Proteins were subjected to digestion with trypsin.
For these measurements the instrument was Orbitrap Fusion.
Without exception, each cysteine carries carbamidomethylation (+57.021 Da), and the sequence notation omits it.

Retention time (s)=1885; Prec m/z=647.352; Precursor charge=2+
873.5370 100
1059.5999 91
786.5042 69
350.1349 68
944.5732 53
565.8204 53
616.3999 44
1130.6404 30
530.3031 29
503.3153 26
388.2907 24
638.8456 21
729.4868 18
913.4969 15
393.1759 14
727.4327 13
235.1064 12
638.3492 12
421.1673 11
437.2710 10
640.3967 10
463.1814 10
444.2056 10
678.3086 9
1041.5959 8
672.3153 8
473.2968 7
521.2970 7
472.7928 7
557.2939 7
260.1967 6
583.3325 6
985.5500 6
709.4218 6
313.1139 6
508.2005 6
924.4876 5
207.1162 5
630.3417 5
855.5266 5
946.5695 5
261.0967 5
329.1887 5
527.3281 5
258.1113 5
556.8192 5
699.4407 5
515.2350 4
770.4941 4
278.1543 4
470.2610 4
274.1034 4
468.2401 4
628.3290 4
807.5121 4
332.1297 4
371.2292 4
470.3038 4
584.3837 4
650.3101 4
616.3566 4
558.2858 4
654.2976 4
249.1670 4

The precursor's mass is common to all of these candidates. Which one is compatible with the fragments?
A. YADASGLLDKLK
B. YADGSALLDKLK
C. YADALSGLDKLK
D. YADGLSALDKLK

Pick A, YADASGLLDKLK.

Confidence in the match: 99%
Marked peaks: 235.1064 is b2; 260.1967 is y2; 274.1034 is int. DAS; 350.1349 is b3; 371.2292 is int. SGLL; 388.2907 is y3; 393.1759 is a4; 421.1673 is b4; 437.2710 is y8^2; 472.7928 is y9^2; 473.2968 is y9^2 13C; 503.3153 is y4; 508.2005 is b5; 521.2970 is y10-H2O^2; 530.3031 is y10^2; 556.8192 is y11-H2O^2; 565.8204 is y11^2; 616.3999 is y5; 638.3492 is prec-H2O^2; 638.8456 is prec-NH3^2; 650.3101 is a7; 678.3086 is b7; 729.4868 is y6; 786.5042 is y7; 855.5266 is y8-H2O; 873.5370 is y8; 944.5732 is y9; 1041.5959 is y10-H2O; 1059.5999 is y10; 1130.6404 is y11